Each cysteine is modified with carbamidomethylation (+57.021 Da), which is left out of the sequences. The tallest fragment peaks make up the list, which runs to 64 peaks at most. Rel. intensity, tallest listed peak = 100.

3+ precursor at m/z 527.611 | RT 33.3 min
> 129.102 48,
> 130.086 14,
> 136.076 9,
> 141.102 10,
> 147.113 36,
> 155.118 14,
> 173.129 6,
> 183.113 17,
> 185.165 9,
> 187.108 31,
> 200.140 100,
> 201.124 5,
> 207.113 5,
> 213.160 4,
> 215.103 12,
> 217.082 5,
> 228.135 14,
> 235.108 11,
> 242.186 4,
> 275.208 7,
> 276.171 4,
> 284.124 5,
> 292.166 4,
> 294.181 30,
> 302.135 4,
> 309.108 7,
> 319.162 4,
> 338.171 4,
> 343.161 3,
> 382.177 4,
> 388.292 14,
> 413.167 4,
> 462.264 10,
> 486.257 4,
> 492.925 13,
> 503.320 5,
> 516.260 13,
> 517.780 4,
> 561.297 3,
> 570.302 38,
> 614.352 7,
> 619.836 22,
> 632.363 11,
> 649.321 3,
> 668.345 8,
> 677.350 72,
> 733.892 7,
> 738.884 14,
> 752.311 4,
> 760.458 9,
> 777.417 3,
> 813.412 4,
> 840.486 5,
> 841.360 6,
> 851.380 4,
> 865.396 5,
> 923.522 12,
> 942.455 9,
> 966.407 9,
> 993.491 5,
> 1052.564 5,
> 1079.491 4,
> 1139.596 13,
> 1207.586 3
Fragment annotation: y1 +K = 147.113; y2 +K = 275.208; y3 +L = 388.292; y4 +D = 503.320; y5 +E = 632.363; y6 +K = 760.458; y7 +Y = 923.522; y7(2+) = 462.264; y8 +E = 1052.564; y9 +S = 1139.596; y9(2+) = 570.302; y10(2+) +V = 619.836; y11(2+) +D = 677.350; y12(2+) +I = 733.892; b2 +NI = 228.135; b3 +D = 343.161; y1-H2O = 129.102; y1-NH3 = 130.086; y5-H2O = 614.352; y8-H2O(2+) = 517.780; y9-H2O(2+) = 561.297; y11-H2O(2+) = 668.345; a2 = 200.140; internal VS = 187.108; internal DV = 215.103; internal SE = 217.082; internal LK = 242.186; internal DVS-H2O = 284.124; internal YK = 292.166; internal DVS = 302.135; internal KEDL = 486.257; Y immonium = 136.076
Call: NIDVSEYKEDLKK (99%)
Elemental formula: C69H113N17O25 | Share of listed intensity explained: 69% | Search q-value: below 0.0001 | Source protein: Rotamase_2 superfamily protein (SMUL_3160, A0AA86AP65) | Species: Sulfurospirillum multivorans | Measured neutral mass: 1579.811 Da | Order taken from the database: none

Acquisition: The study covers Sulfurospirillum multivorans and Sulfurospirillum cavolei NBRC 109482. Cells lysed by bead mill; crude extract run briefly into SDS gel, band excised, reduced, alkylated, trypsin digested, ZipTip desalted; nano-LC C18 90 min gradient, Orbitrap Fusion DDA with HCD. Experimental condition: material: cells; extract: crude extract, short SDS gel cleanup. The digestion used trypsin. MS/MS on Orbitrap Fusion, fragmentation by HCD.